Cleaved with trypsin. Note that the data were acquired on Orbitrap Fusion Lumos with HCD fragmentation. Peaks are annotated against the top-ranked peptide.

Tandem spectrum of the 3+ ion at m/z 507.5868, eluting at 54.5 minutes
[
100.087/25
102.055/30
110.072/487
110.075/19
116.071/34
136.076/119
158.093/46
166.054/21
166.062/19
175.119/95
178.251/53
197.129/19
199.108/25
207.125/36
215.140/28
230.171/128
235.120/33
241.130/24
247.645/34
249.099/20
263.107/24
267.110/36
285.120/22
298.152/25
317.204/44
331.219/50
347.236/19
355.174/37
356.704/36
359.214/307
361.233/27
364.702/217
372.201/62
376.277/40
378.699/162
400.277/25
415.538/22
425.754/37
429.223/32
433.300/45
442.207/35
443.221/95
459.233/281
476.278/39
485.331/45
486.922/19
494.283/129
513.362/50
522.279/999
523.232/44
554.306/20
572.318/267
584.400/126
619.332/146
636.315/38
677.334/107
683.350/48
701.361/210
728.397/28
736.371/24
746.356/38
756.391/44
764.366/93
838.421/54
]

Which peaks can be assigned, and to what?
102.055 = immonium E, 110.072 = immonium H, 136.076 = immonium Y, 158.093 = y1-NH3, 175.119 = y1, 207.125 = int. PH-CO, 230.171 = cleaved tag, 235.120 = int. PH, 249.099 = int. HE-H2O, 267.110 = int. HE, 331.219 = a1, 359.214 = b1, 372.201 = y4-CH4SO, 378.699 = b4^2, 443.221 = b5^2, 459.233 = y5-CH4SO, 494.283 = a2, 522.279 = b2, 523.232 = y5, 572.318 = y6-CH4SO, 619.332 = b3, 636.315 = y6, 701.361 = y7-CH4SO, 728.397 = a4, 756.391 = b4, 838.421 = y8-CH4SO

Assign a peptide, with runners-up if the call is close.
{"(+229.16)-Q(+0.98)YPHELSGGM(+15.99)R": "secure"}

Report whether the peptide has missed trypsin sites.
None present.

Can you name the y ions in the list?
y1, y5 and y6.